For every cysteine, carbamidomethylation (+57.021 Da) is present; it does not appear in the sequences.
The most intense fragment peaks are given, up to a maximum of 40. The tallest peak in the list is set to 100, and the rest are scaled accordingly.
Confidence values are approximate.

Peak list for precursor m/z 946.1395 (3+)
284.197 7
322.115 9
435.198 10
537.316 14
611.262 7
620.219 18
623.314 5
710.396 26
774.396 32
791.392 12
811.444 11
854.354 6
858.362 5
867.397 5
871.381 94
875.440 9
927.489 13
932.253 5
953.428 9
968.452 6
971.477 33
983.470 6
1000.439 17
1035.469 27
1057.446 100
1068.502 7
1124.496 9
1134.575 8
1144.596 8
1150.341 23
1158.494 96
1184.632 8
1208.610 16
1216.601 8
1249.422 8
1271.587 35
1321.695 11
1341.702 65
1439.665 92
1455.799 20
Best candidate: GLLLFPLDANTGGGTSSTVCTPGAGLM[Oxidation]GR (confidence 60%)
Labelled peaks:
mz,ion
971.477,y(10)-64
774.396,y(8)
1035.469,y(10)
710.396,y(8)-64
811.444,y(9)-64
875.440,y(9)
284.197,b(3)

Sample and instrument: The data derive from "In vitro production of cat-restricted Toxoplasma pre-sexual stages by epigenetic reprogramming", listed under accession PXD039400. Organisms in this study: Homo sapiens and Toxoplasma gondii RH. Recorded for this sample: strain: RH AP2XII-1 mAID / AP2XI-2 mAID; material: infected human foreskin fibroblast cells; genotype: AP2XII-1 and AP2XI-2 conditional double knockdown (auxin-inducible degron); treatment: indole-3-acetic acid (AP2 depletion); time: 48 h; medium: DMEM with 10% fetal bovine serum. Protease for the digest: trypsin. Spectrometer: Q Exactive HF.